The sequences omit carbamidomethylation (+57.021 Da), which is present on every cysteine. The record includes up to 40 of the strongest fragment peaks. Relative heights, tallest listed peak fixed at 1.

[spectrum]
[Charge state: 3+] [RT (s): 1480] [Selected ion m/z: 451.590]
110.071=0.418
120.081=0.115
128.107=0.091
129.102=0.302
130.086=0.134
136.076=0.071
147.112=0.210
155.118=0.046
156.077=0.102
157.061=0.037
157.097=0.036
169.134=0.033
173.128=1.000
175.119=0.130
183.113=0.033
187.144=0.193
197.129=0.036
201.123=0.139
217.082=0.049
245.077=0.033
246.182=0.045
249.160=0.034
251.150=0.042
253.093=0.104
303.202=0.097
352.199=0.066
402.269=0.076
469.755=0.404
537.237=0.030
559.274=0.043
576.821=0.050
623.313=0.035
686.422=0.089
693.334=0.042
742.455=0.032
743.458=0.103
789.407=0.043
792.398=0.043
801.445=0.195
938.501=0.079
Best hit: TVTLHDGVQVGVK (very high)
Matched intensity: 72%
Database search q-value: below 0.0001
Precursor neutral mass: 1351.748 Da
Residues whose order the peaks leave open: T1-V2, T3-L4, G7-Q9
Interpreted peaks: 147.11 y1 +K, 246.18 y2 +V, 303.20 y3 +G, 402.27 y4 +V, 686.42 y7 +GVQ, 801.45 y8 +D, 938.50 y9 +H, 469.76 y9^2, 576.82 y11^2 +TL, 201.12 b2 +TV, 129.10 y1-H2O, 130.09 y1-NH3, 183.11 b2-H2O, 173.13 a2, 157.10 int GV, 251.15 int LH, 253.09 int HD, 352.20 int TLH, 110.07 immonium H

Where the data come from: Proteins were proteolysed with trypsin. The peptide ions were fragmented by HCD; the mass spectrometer was Q Exactive.